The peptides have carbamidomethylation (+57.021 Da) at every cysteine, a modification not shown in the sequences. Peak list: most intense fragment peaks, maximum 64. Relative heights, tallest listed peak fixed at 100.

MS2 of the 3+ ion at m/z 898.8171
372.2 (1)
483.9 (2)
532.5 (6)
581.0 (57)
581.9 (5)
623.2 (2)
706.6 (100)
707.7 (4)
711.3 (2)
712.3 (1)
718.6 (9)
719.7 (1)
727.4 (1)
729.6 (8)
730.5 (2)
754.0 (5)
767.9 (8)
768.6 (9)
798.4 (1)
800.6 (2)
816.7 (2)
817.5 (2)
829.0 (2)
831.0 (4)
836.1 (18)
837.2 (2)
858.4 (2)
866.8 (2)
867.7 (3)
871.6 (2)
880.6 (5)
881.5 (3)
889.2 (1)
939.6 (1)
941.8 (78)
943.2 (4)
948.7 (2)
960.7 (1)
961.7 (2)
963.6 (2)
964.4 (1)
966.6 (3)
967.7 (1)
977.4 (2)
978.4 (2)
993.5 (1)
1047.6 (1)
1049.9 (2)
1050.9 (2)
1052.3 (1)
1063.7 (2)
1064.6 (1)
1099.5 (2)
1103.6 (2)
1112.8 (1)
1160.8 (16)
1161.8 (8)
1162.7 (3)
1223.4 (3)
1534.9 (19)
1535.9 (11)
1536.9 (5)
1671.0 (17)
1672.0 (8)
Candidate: LGVQVVITGEACHAVPPPAAAAAAAPGAK (0.90)
Matched intensity: 32%
Bonds covered: 7 of 28
Species: Chlamydomonas reinhardtii
Precursor neutral mass: 2693.429 Da
Residues whose order the peaks leave open: L1-V5, V6-T8, E10-A14, P18-K29
Identified fragments:
372.2 (1) [?]
483.9 (2) [?]
532.5 (6) [y13++]
581.0 (57) [y14++]
581.9 (5) [?]
623.2 (2) [?]
706.6 (100) [?]
707.7 (4) [?]
711.3 (2) [?]
712.3 (1) [?]
718.6 (9) [b14++]
719.7 (1) [?]
727.4 (1) [?]
729.6 (8) [?]
730.5 (2) [?]
754.0 (5) [?]
767.9 (8) [b15++]
768.6 (9) [?]
798.4 (1) [?]
800.6 (2) [?]
816.7 (2) [b16++]
817.5 (2) [?]
829.0 (2) [?]
831.0 (4) [?]
836.1 (18) [?]
837.2 (2) [?]
858.4 (2) [?]
866.8 (2) [?]
867.7 (3) [b9]
871.6 (2) [?]
880.6 (5) [?]
881.5 (3) [?]
889.2 (1) [?]
939.6 (1) [?]
941.8 (78) [?]
943.2 (4) [y21++]
948.7 (2) [y12-H2O]
960.7 (1) [?]
961.7 (2) [?]
963.6 (2) [?]
964.4 (1) [?]
966.6 (3) [y12]
967.7 (1) [y12 M+1]
977.4 (2) [?]
978.4 (2) [?]
993.5 (1) [?]
1047.6 (1) [?]
1049.9 (2) [?]
1050.9 (2) [?]
1052.3 (1) [?]
1063.7 (2) [y13]
1064.6 (1) [y13 M+1]
1099.5 (2) [y24++]
1103.6 (2) [?]
1112.8 (1) [?]
1160.8 (16) [y14]
1161.8 (8) [y14 M+1]
1162.7 (3) [?]
1223.4 (3) [?]
1534.9 (19) [b15]
1535.9 (11) [b15 M+1]
1536.9 (5) [?]
1671.0 (17) [?]
1672.0 (8) [?]

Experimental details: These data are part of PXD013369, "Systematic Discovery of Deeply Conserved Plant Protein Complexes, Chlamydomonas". The biological source of the sample is Chlamydomonas reinhardtii. Sample details: run type: fraction series; strain: UTEX 2337 (cell wall-less); material: whole cells; extract: nuclear extract (CelLytic PN kit); method: size exclusion fractionation (BioSep-SEC-s4000), Orbitrap Fusion; fraction: 27. Digested with trypsin. Fragments were measured at unit resolution, so match them within 0.5 m/z.